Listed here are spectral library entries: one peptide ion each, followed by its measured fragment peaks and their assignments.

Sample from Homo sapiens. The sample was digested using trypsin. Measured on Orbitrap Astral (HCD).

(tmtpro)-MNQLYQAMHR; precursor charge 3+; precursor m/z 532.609
110.071 = 487 immonium H
136.075 = 669 immonium Y
175.119 = 555 y1
230.169 = 93
275.652 = 335
284.165 = 88
292.128 = 95 internal YQ
295.150 = 210 y2-NH3
305.213 = 346 tag ion
312.177 = 253 y2
348.255 = 128
385.672 = 134
419.260 = 711
436.255 = 738 b1
443.217 = 108 y3
451.318 = 134
463.284 = 87
497.227 = 96 y4-NH3
504.346 = 300
511.325 = 87
514.255 = 500 y4
522.309 = 89
549.298 = 92
550.297 = 566 b2
565.364 = 95
567.328 = 137
625.289 = 287 y5-NH3
633.353 = 132
642.312 = 688 y5
650.363 = 183 a3
661.330 = 128 b3-NH3
678.357 = 957 b3
712.433 = 83
763.447 = 92 a4
791.440 = 289 b4
805.375 = 1000 y6
806.397 = 90
824.440 = 185
918.455 = 122 y7
1073.719 = 155
Confidence in the match: firm, 99%

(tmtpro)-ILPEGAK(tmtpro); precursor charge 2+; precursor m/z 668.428
110.072 = 400
175.120 = 132
230.169 = 325
305.215 = 424 tag ion
390.304 = 419 a1
403.242 = 325 y5^2+
417.314 = 202
418.298 = 1000 b1
423.774 = 106
451.320 = 515 y1
499.806 = 116
501.269 = 150
531.381 = 554 b2
544.326 = 139
579.375 = 320 y3
632.396 = 104
648.346 = 104
689.340 = 211
697.646 = 132
704.463 = 115
708.424 = 185 y4
720.755 = 112
745.942 = 118
757.486 = 110 b4
763.445 = 119
776.326 = 185
805.472 = 580 y5
814.498 = 124 b5
816.512 = 127
905.292 = 213
913.043 = 138
918.558 = 670 y6
1084.196 = 118
1144.896 = 340
1173.678 = 130
1174.704 = 219
1175.663 = 242
1178.713 = 341
1180.690 = 294
1181.730 = 246
Confidence in the match: firm, 99%

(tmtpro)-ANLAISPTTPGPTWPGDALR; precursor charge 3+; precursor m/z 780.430
110.071 = 92
120.080 = 106
175.118 = 157 y1
181.097 = 206
185.091 = 162 internal SP
238.119 = 86
264.133 = 95
268.128 = 151
282.144 = 120
288.200 = 109 y2
323.222 = 109
335.172 = 120
352.225 = 148
359.240 = 289 y3
451.318 = 108
490.295 = 340 b2
539.261 = 120 internal PGPTW
583.801 = 188 y11^2+
603.376 = 338 b3
628.340 = 395 y6
646.419 = 119 a4
657.386 = 91 b4-NH3
674.415 = 1000 b4
771.927 = 177
774.612 = 213
787.497 = 333 b5
814.422 = 179 y7
856.523 = 90 b6-H2O
868.035 = 116
874.535 = 278 b6
910.529 = 298
920.539 = 97
1012.521 = 161 y9
1017.508 = 111
1054.108 = 120
1069.541 = 125 y10
1144.810 = 117
1166.597 = 722 y11
1172.082 = 87
1495.715 = 118
Confidence in the match: firm, 99%